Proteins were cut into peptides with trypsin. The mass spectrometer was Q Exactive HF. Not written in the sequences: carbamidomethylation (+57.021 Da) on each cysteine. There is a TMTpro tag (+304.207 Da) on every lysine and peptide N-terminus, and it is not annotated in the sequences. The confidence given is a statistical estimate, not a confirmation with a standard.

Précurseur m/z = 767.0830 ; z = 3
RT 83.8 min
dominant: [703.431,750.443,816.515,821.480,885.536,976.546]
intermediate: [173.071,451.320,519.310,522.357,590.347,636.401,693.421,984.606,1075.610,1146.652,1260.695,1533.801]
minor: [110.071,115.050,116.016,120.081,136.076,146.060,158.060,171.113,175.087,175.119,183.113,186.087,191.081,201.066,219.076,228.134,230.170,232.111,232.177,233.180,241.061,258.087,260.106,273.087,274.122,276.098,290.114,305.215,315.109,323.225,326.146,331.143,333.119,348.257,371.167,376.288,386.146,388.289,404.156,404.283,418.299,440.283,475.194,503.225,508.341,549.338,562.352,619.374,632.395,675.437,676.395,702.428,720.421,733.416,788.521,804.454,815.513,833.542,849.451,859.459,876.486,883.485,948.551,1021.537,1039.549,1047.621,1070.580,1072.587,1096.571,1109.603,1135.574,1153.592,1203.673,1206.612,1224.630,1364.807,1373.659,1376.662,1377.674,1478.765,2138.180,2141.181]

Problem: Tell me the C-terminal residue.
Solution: That is lysine (K).

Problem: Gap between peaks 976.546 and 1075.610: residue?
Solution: The difference is 99.064, which corresponds to valine (V), residue mass 99.068.

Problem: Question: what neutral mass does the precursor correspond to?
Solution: 2298.227 Da = 3 × (m/z − 1.00728).

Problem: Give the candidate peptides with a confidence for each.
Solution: VDAILCVAGGW[Dioxidation]AGGNAK [high, 90%]

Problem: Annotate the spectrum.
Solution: int. GG at 115.05 | int. VA at 171.11 | int. NA at 186.09 | int. VAG at 228.13 | int. CV-CO at 232.11 | int. CV at 260.11 | int. LC at 274.12 | int. GW[Dioxidation] at 276.10 | int. W[Dioxidation]A at 290.11 | intact tag at 305.22 | int. CVA at 331.14 | int. GGW[Dioxidation] at 333.12 | a(1) at 376.29 | int. AGGW[Dioxidation] at 404.16 | b(1) at 404.28 | y(1) at 451.32 | b(2) at 519.31 | y(2) at 522.36 | a(3) at 562.35 | b(3) at 590.35 | y(3)-NH3 at 619.37 | y(3) at 636.40 | a(4) at 675.44 | y(4)-NH3 at 676.40 | y(4) at 693.42 | b(4) at 703.43 | y(5)-NH3 at 733.42 | y(5) at 750.44 | a(5) at 788.52 | y(6)-NH3 at 804.45 | b(5) at 816.52 | y(6) at 821.48 | a(6) at 948.55 | b(6) at 976.55 | y(7) at 1039.55 | a(7) at 1047.62 | b(7) at 1075.61 | y(8) at 1096.57 | b(8) at 1146.65 | y(9) at 1153.59 | b(9) at 1203.67 | y(10) at 1224.63 | b(10) at 1260.70 | b(11) at 1478.77

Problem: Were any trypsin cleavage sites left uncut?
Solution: Zero.